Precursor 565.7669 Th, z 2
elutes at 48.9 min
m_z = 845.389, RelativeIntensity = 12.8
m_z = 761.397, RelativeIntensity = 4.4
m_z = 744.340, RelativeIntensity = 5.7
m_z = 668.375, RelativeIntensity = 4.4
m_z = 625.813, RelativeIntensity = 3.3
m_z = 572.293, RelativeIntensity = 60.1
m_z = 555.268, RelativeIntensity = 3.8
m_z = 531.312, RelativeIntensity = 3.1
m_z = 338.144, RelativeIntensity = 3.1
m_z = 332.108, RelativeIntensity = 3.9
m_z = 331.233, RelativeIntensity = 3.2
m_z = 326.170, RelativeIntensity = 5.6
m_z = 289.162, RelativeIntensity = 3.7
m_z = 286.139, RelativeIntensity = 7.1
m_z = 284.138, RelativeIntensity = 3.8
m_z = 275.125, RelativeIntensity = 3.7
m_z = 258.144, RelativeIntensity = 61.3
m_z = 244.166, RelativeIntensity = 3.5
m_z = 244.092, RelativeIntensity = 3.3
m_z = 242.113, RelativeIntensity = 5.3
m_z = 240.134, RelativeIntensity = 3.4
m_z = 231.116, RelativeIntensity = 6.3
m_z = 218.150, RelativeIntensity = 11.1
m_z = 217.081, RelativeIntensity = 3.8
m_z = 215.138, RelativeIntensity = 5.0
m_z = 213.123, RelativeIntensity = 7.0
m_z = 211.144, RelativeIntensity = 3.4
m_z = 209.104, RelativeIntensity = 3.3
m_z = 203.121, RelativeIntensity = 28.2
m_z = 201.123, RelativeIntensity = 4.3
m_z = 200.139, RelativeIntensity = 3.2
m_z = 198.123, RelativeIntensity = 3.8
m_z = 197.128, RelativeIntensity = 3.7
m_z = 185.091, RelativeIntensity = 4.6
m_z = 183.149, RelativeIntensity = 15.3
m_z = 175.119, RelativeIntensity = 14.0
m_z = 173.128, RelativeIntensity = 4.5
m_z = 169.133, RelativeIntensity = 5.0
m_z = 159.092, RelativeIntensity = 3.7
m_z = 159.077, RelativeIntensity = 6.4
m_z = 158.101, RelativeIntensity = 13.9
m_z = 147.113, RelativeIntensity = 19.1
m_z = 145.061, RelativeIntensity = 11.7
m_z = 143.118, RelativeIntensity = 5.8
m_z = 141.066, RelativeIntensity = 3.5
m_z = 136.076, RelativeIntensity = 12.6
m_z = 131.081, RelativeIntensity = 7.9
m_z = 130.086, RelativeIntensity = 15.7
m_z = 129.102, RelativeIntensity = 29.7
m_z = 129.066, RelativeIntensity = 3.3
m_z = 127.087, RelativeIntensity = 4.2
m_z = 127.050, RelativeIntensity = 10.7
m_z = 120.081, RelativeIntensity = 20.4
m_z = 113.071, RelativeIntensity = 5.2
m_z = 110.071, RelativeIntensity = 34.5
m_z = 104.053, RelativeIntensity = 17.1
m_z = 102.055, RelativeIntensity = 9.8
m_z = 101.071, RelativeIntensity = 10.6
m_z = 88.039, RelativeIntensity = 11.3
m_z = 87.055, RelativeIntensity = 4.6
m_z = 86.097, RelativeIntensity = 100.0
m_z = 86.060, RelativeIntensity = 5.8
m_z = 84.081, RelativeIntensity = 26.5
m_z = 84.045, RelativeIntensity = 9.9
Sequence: (cam)-DLTGDPWGGR
Confidence: about even
Measured neutral mass: 1129.519 Da
Peak assignments: 86.097 is imm(L/I); 88.039 is imm(D); 145.061 is a1; 159.092 is imm(W); 175.119 is y1; 258.144 is a2; 286.139 is b2; 289.162 is y3; 555.268 is y5-NH3; 572.293 is y5; 744.340 is y7; 845.389 is y8

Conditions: The sample material stems from Escherichia coli. The proteins had been digested by trypsin. Note that the data were acquired on Q Exactive with HCD fragmentation.